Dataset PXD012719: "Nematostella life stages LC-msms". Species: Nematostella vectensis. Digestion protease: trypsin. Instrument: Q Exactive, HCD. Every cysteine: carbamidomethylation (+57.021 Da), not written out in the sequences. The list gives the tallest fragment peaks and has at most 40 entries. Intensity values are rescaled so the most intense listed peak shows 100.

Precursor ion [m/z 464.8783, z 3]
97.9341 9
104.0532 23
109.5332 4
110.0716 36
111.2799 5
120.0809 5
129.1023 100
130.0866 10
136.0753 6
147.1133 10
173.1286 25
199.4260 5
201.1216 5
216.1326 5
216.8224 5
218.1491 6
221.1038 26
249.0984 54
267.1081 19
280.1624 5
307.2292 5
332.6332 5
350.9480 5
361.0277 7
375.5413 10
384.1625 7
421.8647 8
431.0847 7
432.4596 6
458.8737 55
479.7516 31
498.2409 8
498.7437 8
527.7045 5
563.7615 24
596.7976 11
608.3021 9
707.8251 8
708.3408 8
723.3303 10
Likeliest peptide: EHMGSKDDFQAK (prob. 0.99)
Error: -0.6 ppm; Share of listed intensity explained: 67%; Cleavages seen: 7 of 11; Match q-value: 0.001; From protein: V-type proton ATPase subunit G (NEMVEDRAFT_v1g191954, A7SP62); Taxon: Nematostella vectensis; Neutral mass: 1391.613 Da
Annotated peaks: 104.0532 is imm M | 110.0716 is imm H | 120.0809 is imm F | 129.1023 is y1-H2O | 130.0866 is y1-NH3 | 147.1133 is y1 | 201.1216 is y2-NH3 | 216.1326 is internal SK | 218.1491 is y2 | 249.0984 is b2-H2O | 267.1081 is b2 | 384.1625 is b7-H2O++ | 421.8647 is y11+++ | 458.8737 is parent-H2O+++ | 498.2409 is y9++ | 498.7437 is y9++ isotope | 563.7615 is y10++ | 608.3021 is y5 | 723.3303 is y6